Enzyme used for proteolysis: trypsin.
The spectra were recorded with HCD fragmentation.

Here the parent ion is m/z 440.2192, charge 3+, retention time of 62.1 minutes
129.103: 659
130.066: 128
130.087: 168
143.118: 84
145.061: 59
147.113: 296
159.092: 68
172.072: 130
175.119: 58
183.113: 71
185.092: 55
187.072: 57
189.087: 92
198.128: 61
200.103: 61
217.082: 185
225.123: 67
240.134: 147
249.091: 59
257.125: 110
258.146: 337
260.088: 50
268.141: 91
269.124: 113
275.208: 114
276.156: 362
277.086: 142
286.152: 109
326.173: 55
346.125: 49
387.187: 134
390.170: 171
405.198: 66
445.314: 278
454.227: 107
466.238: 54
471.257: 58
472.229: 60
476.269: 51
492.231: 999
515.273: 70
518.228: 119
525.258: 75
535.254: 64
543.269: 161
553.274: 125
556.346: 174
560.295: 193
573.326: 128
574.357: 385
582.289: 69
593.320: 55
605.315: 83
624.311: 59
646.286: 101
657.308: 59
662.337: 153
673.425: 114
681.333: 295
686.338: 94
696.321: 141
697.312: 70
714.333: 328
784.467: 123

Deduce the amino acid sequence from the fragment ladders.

The precursor appears at m/z 440.2192 with charge 3+; its neutral mass is 1317.636 Da.

For the y series, read from the C-terminus and start from water plus a proton (19.018):
y1 147.113: +128.095 = K
y2 276.156: +129.043 = E
y3 405.198: +129.042 = E
y4 492.231: +87.033 = S
y5 605.315: +113.084 = L/I
y6 662.337: +57.022 = G
Remainder from the last y ion to MH+: 656.31 = a gap (residues unknown)

b series | from N-terminus | start H+ (1.007):
b2 286.152: +285.145 = a gap (could be E + R, or V + W, in either order)
b3 472.229: +186.077 = W
b4 543.269: +71.040 = A
b5 657.308: +114.039 = N
b6 714.333: +57.025 = G

These singly charged ions give only part of the sequence: [285.145 Da]WANGLSEEK. L = Leu or Ile.

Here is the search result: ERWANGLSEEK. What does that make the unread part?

- ER: calculated 285.144, observed 285.145
The peptide's calculated mass is 1317.631 Da.

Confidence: 0.99
Annotation:
129.10 y1-H2O
130.09 y1-NH3
147.11 y1
159.09 imm W
172.07 int(NG)
189.09 int(SE-CO)
217.08 int(SE)
258.15 y2-H2O
268.14 b2-H2O
269.12 b2-NH3
276.16 y2
286.15 b2
346.13 int(SEE)
387.19 y3-H2O
405.20 y3
472.23 b3
492.23 y4
515.27 a4
525.26 b4-H2O
543.27 b4
605.32 y5
657.31 b5
662.34 y6
686.34 a6
696.32 b6-H2O
697.31 b6-NH3
714.33 b6